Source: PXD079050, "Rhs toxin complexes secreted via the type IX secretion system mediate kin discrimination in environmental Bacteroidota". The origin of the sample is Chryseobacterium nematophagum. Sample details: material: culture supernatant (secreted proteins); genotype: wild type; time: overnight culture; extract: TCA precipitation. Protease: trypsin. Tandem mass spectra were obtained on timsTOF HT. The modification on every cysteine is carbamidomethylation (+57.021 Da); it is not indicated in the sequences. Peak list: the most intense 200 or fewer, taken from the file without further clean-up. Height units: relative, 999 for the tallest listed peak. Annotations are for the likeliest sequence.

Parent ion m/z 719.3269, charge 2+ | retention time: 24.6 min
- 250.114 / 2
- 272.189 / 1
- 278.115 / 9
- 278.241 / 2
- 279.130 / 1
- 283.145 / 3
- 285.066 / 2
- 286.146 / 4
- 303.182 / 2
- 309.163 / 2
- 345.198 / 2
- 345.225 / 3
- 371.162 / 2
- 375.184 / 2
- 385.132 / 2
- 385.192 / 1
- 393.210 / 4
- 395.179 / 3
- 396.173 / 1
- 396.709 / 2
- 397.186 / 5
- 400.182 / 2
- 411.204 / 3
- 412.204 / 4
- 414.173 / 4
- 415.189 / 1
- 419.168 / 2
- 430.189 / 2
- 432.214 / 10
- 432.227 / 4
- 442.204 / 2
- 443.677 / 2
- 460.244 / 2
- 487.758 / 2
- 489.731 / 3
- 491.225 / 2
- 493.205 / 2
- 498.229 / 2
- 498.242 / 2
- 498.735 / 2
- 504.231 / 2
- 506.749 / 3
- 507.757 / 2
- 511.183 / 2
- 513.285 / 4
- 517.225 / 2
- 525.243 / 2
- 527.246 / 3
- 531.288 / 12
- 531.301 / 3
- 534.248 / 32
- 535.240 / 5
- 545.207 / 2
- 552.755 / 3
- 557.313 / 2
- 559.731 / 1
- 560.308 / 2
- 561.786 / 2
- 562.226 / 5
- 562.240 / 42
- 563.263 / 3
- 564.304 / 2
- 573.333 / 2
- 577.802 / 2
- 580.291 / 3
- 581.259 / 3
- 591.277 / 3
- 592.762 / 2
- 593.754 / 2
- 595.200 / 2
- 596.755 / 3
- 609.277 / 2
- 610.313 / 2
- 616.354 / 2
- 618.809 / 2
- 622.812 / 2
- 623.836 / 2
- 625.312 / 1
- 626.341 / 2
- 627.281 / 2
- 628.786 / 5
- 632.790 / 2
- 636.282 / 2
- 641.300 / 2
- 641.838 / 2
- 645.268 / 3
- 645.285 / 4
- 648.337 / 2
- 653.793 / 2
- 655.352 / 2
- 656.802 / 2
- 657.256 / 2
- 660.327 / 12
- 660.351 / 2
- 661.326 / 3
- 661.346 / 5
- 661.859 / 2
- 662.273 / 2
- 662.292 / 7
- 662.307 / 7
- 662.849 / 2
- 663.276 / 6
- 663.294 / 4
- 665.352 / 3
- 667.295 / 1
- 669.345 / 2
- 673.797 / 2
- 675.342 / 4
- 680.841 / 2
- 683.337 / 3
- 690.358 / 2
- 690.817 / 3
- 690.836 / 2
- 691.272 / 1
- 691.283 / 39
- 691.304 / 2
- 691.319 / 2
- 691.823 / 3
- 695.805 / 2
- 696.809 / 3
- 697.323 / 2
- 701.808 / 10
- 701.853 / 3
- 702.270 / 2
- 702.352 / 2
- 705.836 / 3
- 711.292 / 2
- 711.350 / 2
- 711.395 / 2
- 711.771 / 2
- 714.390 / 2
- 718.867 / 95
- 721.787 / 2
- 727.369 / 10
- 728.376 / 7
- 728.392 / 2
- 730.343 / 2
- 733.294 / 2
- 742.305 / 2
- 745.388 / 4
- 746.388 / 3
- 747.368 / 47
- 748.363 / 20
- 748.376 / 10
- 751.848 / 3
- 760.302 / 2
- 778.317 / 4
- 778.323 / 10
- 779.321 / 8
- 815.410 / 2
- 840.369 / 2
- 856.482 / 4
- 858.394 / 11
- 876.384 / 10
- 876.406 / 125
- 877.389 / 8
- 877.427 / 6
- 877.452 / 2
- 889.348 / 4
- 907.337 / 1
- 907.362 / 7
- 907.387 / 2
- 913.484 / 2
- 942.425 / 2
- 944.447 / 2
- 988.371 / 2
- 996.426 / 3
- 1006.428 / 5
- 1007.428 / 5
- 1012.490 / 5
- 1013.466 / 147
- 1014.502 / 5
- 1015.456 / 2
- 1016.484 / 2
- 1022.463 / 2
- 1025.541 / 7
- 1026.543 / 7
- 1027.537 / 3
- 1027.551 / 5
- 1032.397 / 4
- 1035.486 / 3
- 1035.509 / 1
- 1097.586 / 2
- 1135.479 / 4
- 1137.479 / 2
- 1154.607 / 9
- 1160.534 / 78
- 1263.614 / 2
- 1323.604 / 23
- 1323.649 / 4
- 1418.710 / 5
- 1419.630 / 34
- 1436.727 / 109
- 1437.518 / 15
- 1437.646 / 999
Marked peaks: y3 +GAR 303.182 | y5 +VQ[Deamidated] 531.288 | y6 +E 660.327 | y7 +S 747.368 | y8 +E 876.406 | y9 +H 1013.466 | y10 +F 1160.534 | y11 +Y 1323.604 | y11^2 662.307 | y12^2 +G 690.817 | b3 +GGY 278.115 | b5 +FH 562.240 | b6 +E 691.283 | b7 +S 778.323 | b8 +E 907.362 | b9 +V 1006.428 | b10 +Q[Deamidated] 1135.479 | b11^2 +G 596.755 | y4-NH3 415.189 | y7-NH3 730.343 | y8-H2O 858.394 | y8-NH3^2 430.189 | y9-H2O^2 498.229 | y11-NH3^2 653.793 | b7-H2O 760.302 | b8-H2O 889.348 | b10-NH3^2 559.731 | a5 534.248 | p 1437.646 | y9-H2O^2+i 498.735 | y6+i 661.326 | y7+i 748.376 | b7+i 779.321 | b9+i 1007.428
Match: GGYFHESEVQ[Deamidated]GAR (strong, 95%)
Modifications: deamidation on Q10
Molecular formula: C62H88N18O22
Precursor error: +5.0 ppm
Cleavages seen: 11 of 12
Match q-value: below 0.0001
Protein match: Type IX secretion system protein PorV domain-containing protein (D1631_08170, A0A3M7LDE2)
Neutral mass: 1436.639 Da
Stretches of unproven order: A12-R13